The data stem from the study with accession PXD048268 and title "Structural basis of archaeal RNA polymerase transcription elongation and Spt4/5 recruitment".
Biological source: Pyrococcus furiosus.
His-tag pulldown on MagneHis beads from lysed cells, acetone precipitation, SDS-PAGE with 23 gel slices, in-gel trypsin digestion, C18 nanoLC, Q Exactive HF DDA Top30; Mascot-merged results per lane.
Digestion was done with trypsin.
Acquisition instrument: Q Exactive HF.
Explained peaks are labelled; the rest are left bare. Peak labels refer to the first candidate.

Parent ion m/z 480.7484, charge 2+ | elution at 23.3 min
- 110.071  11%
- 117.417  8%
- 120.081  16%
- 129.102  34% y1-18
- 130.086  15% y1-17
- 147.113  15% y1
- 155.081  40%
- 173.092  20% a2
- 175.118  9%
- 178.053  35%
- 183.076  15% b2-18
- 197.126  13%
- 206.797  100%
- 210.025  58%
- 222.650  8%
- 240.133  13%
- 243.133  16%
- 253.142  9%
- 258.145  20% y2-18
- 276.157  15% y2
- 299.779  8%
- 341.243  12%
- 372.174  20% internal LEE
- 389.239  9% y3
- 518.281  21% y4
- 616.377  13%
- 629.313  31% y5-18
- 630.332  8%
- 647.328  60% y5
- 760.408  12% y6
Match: EALEELEK (99%)
Theoretical neutral mass: 959.4811 Da
Precursor mass error: +1.1 ppm
Observed mass: 959.482 Da
Stretches of unproven order: E1-A2